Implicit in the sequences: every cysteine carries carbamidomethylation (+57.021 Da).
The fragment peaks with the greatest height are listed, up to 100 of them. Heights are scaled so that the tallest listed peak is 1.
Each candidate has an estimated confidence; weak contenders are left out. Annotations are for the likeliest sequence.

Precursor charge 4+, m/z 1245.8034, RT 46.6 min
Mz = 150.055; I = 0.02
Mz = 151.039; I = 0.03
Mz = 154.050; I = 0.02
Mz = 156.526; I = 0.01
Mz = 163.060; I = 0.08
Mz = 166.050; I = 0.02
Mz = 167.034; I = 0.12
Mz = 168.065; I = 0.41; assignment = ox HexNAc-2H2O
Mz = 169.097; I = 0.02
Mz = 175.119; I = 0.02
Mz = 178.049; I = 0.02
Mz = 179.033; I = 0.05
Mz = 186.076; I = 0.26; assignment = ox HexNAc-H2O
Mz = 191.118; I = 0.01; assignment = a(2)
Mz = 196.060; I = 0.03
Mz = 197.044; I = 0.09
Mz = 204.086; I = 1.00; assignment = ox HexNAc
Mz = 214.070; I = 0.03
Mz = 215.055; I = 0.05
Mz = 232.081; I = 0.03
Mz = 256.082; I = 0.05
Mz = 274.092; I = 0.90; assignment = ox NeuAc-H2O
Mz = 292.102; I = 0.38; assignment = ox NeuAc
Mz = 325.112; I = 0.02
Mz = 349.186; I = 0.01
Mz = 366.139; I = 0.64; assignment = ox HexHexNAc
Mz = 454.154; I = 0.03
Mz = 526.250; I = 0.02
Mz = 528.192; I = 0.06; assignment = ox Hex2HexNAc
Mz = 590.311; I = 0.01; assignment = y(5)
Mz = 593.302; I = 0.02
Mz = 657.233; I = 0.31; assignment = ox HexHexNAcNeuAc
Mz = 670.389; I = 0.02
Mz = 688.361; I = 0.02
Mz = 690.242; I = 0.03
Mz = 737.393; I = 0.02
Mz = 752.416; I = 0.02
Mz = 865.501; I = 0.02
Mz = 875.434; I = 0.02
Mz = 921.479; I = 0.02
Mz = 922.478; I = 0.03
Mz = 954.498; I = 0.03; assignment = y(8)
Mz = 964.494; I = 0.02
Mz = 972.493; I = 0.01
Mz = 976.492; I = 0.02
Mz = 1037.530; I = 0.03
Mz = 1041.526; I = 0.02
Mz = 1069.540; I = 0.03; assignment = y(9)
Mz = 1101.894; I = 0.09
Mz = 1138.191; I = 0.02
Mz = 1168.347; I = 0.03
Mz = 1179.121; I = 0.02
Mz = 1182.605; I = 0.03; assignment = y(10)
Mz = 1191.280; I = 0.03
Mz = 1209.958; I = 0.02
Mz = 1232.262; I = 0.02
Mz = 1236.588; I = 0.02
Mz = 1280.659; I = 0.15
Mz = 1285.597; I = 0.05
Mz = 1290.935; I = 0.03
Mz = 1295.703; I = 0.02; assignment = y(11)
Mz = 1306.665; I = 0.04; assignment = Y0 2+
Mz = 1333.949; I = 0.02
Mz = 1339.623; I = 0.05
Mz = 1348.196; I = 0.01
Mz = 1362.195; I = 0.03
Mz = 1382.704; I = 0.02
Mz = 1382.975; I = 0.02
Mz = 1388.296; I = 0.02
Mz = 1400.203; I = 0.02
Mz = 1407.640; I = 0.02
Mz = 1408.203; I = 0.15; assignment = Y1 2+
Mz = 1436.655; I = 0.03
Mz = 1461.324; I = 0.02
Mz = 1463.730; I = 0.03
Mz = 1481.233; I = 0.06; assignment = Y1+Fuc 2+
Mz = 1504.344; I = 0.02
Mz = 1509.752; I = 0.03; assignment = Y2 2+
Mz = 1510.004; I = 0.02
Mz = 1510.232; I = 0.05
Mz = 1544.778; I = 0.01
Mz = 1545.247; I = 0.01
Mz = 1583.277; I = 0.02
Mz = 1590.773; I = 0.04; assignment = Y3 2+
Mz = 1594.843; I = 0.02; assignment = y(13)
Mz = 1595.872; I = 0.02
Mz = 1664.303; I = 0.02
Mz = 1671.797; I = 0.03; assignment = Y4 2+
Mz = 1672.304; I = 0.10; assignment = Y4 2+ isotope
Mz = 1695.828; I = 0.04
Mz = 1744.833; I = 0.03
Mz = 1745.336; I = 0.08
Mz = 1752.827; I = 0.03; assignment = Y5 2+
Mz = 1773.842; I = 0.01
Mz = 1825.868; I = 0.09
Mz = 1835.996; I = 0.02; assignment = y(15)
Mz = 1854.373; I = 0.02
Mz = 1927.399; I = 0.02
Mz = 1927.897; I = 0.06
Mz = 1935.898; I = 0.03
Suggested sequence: AFENVTDLQWLILDHNLLENSK with an N-glycan of about 2368 Da, composition not settled 90%
Measured neutral mass: 4979.184 Da

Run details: Enzymatic digestion was performed using trypsin. Tandem mass spectra were obtained by HCD.